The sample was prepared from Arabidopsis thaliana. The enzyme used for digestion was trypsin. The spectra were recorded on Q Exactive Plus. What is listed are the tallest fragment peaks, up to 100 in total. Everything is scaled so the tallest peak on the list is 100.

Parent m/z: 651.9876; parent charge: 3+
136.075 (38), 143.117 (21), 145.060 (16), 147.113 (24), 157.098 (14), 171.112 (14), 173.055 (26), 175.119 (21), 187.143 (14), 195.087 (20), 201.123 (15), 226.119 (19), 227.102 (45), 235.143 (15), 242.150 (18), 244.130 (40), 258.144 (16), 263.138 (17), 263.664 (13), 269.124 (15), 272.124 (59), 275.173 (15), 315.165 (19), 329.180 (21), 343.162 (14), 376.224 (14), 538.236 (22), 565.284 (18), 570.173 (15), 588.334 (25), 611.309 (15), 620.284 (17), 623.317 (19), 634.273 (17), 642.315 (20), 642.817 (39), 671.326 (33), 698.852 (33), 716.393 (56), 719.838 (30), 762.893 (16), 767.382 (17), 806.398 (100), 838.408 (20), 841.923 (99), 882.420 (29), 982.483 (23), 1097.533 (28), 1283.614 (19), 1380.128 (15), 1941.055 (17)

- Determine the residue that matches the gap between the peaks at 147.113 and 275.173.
  The match is glutamine (Q): gap 128.060, residue mass 128.059.

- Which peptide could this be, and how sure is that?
  N(deam)GVASQLSVDHEPSKEQK
Est. probability: 95%
Lower-ranked matches: nothing close

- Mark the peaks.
  m/z 147.113: y1 +K
m/z 275.173: y2 +Q
m/z 716.393: y6
m/z 982.483: y8 +HE
m/z 1097.533: y9 +D
m/z 1283.614: y11 +SV
m/z 642.315: y11²⁺
m/z 698.852: y12²⁺ +L
m/z 762.893: y13²⁺ +Q
m/z 806.398: y14²⁺ +S
m/z 841.923: y15²⁺ +A
m/z 173.055: b2 +N(deam)G
m/z 272.124: b3 +V
m/z 343.162: b4 +A
m/z 671.326: b7 +SQL
m/z 258.144: y2-NH3
m/z 145.060: a2
m/z 244.130: a3
m/z 315.165: a4
m/z 143.117: internal VA-CO
m/z 157.098: internal GV
m/z 171.112: internal VA
m/z 201.123: internal LS
m/z 227.102: internal EP
m/z 242.150: internal QL
m/z 329.180: internal SQL

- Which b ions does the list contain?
  b2, b3, b4 and b7.

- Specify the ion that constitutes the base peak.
  The ion y14²⁺ accounts for m/z 806.398: the last 14 residues (SQLSVDHEPSKEQK), charge 2+.

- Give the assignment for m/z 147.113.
  m/z 147.113 = y1; the last residue (K), charge 1+.

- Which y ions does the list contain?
  y1, y2, y6, y8, y9, y11, y12, y13, y14 and y15.